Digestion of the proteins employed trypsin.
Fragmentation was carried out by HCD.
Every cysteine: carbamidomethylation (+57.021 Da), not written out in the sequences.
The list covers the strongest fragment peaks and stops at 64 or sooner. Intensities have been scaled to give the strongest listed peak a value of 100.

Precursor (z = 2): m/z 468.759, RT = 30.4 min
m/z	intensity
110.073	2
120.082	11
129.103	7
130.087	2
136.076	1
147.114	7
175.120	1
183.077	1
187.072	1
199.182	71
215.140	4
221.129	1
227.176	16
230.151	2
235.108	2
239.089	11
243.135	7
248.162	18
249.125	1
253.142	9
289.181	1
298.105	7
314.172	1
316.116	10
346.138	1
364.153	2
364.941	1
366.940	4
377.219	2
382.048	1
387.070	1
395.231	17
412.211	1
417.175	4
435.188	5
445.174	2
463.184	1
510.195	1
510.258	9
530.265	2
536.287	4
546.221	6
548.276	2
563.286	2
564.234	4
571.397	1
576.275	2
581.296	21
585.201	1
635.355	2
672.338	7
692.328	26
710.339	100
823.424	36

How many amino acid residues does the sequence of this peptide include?
The peptide is 8 residues long.

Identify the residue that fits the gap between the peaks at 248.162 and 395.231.
The separation is 147.069, consistent with phenylalanine (F) at residue mass 147.068.

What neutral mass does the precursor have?
A neutral mass of 935.503 Da follows from (m/z − 1.00728) × 2.

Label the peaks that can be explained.
147.114 y1, 248.162 y2, 395.231 y3, 510.258 y4, 581.296 y5, 710.339 y6, 823.424 y7, 412.211 y7²⁺, 227.176 b2, 129.103 y1-H2O, 130.087 y1-NH3, 230.151 y2-H2O, 377.219 y3-H2O, 563.286 y5-H2O, 692.328 y6-H2O, 199.182 a2, 187.072 internal AD, 215.140 internal IQ(+0.98)-CO, 221.129 internal FT-CO, 243.135 internal IQ(+0.98), 249.125 internal FT, 314.172 internal IQ(+0.98)A, 316.116 internal Q(+0.98)AD, 364.153 internal DFT, 435.188 internal ADFT, 463.184 internal Q(+0.98)ADF, 120.082 F immonium

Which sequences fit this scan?
IIQ(+0.98)ADFTK [0.99]

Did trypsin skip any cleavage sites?
No missed cleavages.

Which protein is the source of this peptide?
17-beta-hydroxysteroid dehydrogenase type 3 (HSD17B3, P37058), residues 102 to 109.